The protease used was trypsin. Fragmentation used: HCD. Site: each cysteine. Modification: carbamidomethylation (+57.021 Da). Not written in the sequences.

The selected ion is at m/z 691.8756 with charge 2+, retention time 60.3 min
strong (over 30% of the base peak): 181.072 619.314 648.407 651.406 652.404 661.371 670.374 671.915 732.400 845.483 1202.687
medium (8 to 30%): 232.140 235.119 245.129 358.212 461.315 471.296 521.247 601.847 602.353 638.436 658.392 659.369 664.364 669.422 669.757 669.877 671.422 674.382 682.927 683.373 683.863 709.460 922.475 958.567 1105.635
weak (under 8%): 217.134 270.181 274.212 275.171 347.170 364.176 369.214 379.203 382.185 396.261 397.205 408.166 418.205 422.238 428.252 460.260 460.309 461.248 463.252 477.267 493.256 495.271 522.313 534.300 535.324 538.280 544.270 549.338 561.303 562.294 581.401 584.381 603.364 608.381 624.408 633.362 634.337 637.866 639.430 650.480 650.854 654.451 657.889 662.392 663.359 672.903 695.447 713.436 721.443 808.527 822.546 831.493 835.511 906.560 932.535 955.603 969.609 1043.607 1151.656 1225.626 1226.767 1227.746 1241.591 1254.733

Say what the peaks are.
461.25 is y4; 562.29 is y5 +T; 619.31 is y6 +G; 732.40 is y7 +L; 845.48 is y8 +L; 958.57 is y9 +L; 1105.64 is y10 +F; 1202.69 is y11 +P; 601.85 is y11++; 181.07 is b1 +[Carbamyl]-H; 538.28 is b4 +PFL; 683.37 is precursor-NH3++; 358.21 is int PFL; 471.30 is int PFLL; 584.38 is int PFLLL; 602.35 is y11++ iso1

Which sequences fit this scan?
[Carbamyl]-HPFLLLGTTANR (fairly high)

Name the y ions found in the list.
y4, y5, y6, y7, y8, y9, y10 and y11.

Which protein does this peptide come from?
Mannose-1-phosphate guanylyltransferase regulatory subunit alpha (GMPPA, Q96IJ6), residues 135 to 146.

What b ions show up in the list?
b1 and b4.